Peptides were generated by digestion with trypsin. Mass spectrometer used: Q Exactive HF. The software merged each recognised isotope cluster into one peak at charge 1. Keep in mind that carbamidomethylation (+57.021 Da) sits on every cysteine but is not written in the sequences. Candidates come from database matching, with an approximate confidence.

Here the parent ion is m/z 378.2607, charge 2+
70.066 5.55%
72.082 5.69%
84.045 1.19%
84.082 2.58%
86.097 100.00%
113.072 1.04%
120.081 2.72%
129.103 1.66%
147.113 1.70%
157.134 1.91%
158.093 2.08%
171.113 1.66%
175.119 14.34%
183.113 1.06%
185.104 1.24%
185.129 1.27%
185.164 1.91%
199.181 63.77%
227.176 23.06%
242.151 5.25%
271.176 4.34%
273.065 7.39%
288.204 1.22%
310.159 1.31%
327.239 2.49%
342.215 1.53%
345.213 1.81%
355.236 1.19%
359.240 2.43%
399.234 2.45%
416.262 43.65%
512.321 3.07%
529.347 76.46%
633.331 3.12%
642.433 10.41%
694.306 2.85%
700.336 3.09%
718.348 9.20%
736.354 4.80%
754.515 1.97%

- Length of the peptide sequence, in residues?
  It has 7 residues.

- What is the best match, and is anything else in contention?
  LLLAGIR
Confidence: very likely
Alternatives: LLLGAIR - long shot

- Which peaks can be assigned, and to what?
  175.119 is y1, 288.204 is y2, 416.262 is y4, 529.347 is y5, 642.433 is y6, 227.176 is b2, 158.093 is y1-NH3, 271.176 is y2-NH3, 399.234 is y4-NH3, 512.321 is y5-NH3, 199.181 is a2, 157.134 is int LA-CO, 171.113 is int GI, 185.129 is int LA, 242.151 is int LAG, 355.236 is int LLAG, 86.097 is imm L/I

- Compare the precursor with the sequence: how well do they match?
  m/z (calc) = 378.2605; error = +0.4 ppm.